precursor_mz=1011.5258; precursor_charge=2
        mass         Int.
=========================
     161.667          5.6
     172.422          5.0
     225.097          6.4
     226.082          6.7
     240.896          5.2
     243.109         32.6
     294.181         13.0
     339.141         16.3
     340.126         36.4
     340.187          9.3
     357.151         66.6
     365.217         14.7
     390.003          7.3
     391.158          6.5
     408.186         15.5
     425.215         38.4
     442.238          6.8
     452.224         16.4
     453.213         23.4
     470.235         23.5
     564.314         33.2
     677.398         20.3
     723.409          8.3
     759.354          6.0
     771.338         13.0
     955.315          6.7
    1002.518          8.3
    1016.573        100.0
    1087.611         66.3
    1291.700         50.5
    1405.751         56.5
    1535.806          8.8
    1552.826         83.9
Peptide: QNNIFNGFAPEILAQAFK 99%
Mods: none | Elemental formula: C94H140N24O26 | Calculated monoisotopic mass: 2021.0371 Da | Mass error: -0.0 ppm | Matched intensity: 87% | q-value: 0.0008 | From protein: 12S seed storage protein CRB (CRB, P15456) | Protein's organism: Arabidopsis thaliana
What each peak is: 225.097 b2-H2O, 226.082 b2-NH3, 243.109 b2, 294.181 y2, 339.141 b3-H2O, 340.126 b3-NH3, 340.187 int PEI, 357.151 b3, 365.217 y3, 442.238 a4, 452.224 b4-H2O, 453.213 b4-NH3, 470.235 b4, 564.314 y5, 677.398 y6, 771.338 b7-NH3, 1002.518 precursor-H2O^2+, 1016.573 y9, 1087.611 y10, 1291.700 y12, 1405.751 y13, 1535.806 y14-NH3, 1552.826 y14

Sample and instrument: Organism: Arabidopsis thaliana. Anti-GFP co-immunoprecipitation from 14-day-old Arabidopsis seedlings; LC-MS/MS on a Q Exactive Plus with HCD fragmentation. Experimental condition: material: seedlings; time: 14 days; extract: anti-GFP co-immunoprecipitate. Peptides were generated by digestion with trypsin. Fragment peaks have been charge-reduced to 1+ wherever their charge could be determined.